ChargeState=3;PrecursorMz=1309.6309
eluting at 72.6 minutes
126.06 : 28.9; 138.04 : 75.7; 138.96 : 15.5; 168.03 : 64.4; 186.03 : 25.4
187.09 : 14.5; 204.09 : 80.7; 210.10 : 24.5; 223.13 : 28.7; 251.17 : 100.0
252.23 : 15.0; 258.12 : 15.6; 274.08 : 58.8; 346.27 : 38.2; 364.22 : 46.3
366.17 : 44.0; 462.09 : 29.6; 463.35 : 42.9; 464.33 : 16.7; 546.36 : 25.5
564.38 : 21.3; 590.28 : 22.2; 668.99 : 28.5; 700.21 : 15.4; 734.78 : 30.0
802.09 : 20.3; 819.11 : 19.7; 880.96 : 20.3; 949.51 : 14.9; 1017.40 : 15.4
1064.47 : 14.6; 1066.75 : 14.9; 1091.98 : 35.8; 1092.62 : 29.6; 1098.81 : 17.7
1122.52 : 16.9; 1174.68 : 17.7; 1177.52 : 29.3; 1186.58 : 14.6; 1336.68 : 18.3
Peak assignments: 462.09 (y3 +WEK); 590.28 (y4 +Q); 949.51 (y7 +ETE); 1064.47 (y8 +D); 1177.52 (y9 +L); 880.96 (y14(2+)); 251.17 (b2 +HL); 126.06 (b2(2+)); 364.22 (b3 +I); 463.35 (b4 +V); 564.38 (b5 +T); 1336.68 (b13); 668.99 (b13(2+)); 734.78 (b14(2+) +M); 258.12 (y2-18); 346.27 (b3-18); 546.36 (b5-18); 223.13 (a2); 464.33 (b4+i)
Sequence: HLIVTPSGCGEQNMIGMTPTVIAVHYLDETEQWEK, 0.90
Molecular formula: C172H268N44O55S3 | Calculated monoisotopic mass: 3925.8689 Da | Precursor error: +0.5 ppm | Bond coverage: 12 of 34 | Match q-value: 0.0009 | Taxon: Homo sapiens | Measured neutral mass: 3925.871 Da | Residues the ladder does not order: H1-L2, P6-N13, I15-V21, I22-Y26, E29-E31, W33-K35

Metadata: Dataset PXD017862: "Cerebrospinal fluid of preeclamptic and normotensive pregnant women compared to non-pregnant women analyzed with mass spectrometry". Biological source: Homo sapiens. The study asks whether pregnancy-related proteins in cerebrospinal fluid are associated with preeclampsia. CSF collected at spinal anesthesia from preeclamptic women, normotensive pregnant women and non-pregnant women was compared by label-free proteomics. The sample was digested using trypsin. Spectra were acquired by HCD fragmentation; the instrument was Orbitrap Fusion Lumos. Fragment m/z values are accurate only to about 0.5.